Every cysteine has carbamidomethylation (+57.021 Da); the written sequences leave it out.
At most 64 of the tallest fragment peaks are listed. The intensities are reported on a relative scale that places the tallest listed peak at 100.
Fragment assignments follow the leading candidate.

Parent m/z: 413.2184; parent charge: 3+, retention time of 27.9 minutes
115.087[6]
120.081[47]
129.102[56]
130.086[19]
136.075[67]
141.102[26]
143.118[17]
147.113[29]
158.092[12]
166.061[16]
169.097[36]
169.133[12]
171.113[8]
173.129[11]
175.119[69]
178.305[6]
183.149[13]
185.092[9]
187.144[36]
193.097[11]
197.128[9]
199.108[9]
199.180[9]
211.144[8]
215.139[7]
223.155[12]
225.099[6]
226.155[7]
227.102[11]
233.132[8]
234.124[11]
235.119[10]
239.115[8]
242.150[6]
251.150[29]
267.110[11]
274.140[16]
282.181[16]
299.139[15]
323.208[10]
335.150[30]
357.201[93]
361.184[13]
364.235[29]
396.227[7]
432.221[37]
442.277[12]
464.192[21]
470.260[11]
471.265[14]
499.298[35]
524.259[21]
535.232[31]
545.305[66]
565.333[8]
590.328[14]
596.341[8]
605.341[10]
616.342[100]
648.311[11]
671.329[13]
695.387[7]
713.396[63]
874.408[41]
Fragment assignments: 175.119 = y1+, 335.150 = y2+, 464.192 = y3+, 535.232 = y4+, 648.311 = y5+, 874.408 = y7+, 364.235 = b3+, 590.328 = b5+, 158.092 = y1-NH3+, 199.180 = a2+
Proposed peptide: ILHPEIAECR, 0.98
Modified residues: only the fixed ones
Molecular formula: C53H88N16O16S
Precursor mass error: +3.9 ppm
Bonds covered: 6 of 9
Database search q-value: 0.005
Neutral mass: 1236.633 Da

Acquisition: enzyme=trypsin. The mass spectrometer used for acquisition was Orbitrap Fusion Lumos.